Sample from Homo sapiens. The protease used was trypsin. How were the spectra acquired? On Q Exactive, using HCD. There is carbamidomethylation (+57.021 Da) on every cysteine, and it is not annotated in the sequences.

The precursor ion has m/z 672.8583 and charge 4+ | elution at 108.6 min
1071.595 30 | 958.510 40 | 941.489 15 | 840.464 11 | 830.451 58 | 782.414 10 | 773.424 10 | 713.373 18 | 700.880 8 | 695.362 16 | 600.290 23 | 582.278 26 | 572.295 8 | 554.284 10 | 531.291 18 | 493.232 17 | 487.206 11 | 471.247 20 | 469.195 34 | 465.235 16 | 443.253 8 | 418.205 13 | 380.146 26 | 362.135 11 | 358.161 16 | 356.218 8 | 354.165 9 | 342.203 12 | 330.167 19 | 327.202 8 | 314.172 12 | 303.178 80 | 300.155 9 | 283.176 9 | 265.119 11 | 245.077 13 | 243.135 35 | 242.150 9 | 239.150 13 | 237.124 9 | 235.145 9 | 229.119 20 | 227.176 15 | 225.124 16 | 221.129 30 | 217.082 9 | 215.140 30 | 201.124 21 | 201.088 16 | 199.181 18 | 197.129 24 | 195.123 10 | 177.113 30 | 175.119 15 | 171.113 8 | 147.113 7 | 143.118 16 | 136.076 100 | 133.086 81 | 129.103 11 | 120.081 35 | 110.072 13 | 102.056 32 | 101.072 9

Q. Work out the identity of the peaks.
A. imm. Q 101.072, a1 102.056, imm. Y 136.076, int(AV-CO) 143.118, int(AV) 171.113, y1 175.119, int(LI-CO) 199.181, int(EA) 201.088, int(DL-CO) 201.124, a2 215.140, int(TD) 217.082, b2-H2O 225.124, int(LI) 227.176, int(DL) 229.119, int(YT-CO) 237.124, int(IQ) 242.150, b2 243.135, int(ED) 245.077, int(YT) 265.119, int(EAV) 300.155, y2 303.178, int(IEA) 314.172, int(TDI) 330.167, int(DLI) 342.203, b3-H2O 354.165, int(IIE) 356.218, int(LED) 358.161, int(YTD-H2O) 362.135, int(YTD) 380.146, y3 418.205, int(TDII) 443.253, b4-H2O 469.195, y7-NH3(2+) 471.247, b4 487.206, int(YTDI) 493.232, y4 531.291, a5 572.295, b5-H2O 582.278, b5 600.290, b6-H2O 695.362, y11(2+) 700.880, b6 713.373, y5 773.424, y12(2+) 782.414, y6 830.451, y7-NH3 941.489, y7 958.510, y8 1071.595

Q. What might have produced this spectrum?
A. ELEDLIIEAVYTDIIQGK(+114.04)LDQR [0.99]